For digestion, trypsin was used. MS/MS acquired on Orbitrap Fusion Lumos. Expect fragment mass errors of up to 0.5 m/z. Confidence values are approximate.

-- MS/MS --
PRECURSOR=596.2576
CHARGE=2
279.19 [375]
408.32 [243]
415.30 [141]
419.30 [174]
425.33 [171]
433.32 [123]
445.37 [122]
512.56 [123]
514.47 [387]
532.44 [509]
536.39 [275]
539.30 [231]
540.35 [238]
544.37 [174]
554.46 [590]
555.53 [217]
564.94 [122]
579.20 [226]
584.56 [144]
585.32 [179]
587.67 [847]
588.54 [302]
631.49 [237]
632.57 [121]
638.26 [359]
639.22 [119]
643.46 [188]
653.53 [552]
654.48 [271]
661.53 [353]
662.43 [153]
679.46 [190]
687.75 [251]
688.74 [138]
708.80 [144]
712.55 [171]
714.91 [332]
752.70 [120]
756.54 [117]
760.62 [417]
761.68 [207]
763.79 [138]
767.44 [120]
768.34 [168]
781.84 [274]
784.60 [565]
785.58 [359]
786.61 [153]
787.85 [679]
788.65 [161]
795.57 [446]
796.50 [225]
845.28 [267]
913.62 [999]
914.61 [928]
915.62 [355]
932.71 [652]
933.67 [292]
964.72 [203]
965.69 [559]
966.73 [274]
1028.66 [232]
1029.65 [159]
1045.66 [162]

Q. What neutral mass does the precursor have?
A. 1190.501 Da, the result of (m/z minus 1.00728) times 2.

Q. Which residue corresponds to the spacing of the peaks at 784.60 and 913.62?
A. Observed 129.02, residue mass 129.04, matched to glutamate (E).

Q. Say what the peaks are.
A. 425.33 is y3 +FMK, 554.46 is y4 +E, 653.53 is y5 +V, 784.60 is y6 +M, 913.62 is y7 +E, 1028.66 is y8 +D, 279.19 is b2 +YD, 408.32 is b3 +E, 539.30 is b4 +M, 638.26 is b5 +V, 767.44 is b6 +E, 1045.66 is b8 +FM, 536.39 is y4-H2O, 587.67 is precursor-H2O^2, 555.53 is y4+i, 639.22 is b5+i, 654.48 is y5+i, 785.58 is y6+i, 1029.65 is y8+i

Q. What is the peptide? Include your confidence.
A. YDEMVEFMK
Estimated probability: 0.99

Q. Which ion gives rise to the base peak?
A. m/z 913.62 is assigned as y7, that is, the last 7 residues (EMVEFMK), charge 1+.

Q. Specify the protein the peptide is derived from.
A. 14-3-3 domain-containing protein (SELMODRAFT_184464, D8R448), residues 21 to 29.